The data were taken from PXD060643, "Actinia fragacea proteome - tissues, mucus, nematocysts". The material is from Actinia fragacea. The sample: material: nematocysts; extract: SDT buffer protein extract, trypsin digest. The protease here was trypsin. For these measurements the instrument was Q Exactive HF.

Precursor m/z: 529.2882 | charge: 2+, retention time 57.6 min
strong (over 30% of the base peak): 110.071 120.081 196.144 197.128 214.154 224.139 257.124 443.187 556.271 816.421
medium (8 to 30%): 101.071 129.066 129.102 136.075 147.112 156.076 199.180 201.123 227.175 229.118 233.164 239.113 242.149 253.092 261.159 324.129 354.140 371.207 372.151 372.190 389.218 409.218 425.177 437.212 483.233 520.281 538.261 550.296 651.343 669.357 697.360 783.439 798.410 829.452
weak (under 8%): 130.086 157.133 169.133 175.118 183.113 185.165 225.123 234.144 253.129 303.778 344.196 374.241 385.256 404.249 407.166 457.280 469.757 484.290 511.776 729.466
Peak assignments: 257.124 (y2), 372.151 (y3), 443.187 (y4), 556.271 (y5), 669.357 (y6), 816.421 (y7), 242.149 (b2), 389.218 (b3), 469.757 (b8++), 239.113 (y2-H2O), 354.140 (y3-H2O), 425.177 (y4-H2O), 538.261 (y5-H2O), 651.343 (y6-H2O), 798.410 (y7-H2O), 224.139 (b2-H2O), 225.123 (b2-NH3), 371.207 (b3-H2O), 372.190 (b3-NH3), 484.290 (b4-H2O), 783.439 (b7-H2O), 101.071 (a1), 214.154 (a2), 520.281 (precursor-H2O++), 199.180 (internal-IL-CO), 227.175 (internal-IL), 233.164 (internal-LF-CO), 253.092 (internal-DH), 261.159 (internal-LF), 324.129 (internal-ADH), 374.241 (internal-LFI), 437.212 (internal-LADH), 110.071 (immonium H), 120.081 (immonium F)
Proposed sequence: QLFILADHT
P(correct): 0.99
Alternatives: n/a
Mods: none | Molecular formula: C49H76N12O14 | Theoretical neutral mass: 1056.5604 Da | Error: +1.4 ppm | Matched intensity: 68% | Cleavages seen: 7 of 8 | Measured neutral mass: 1056.562 Da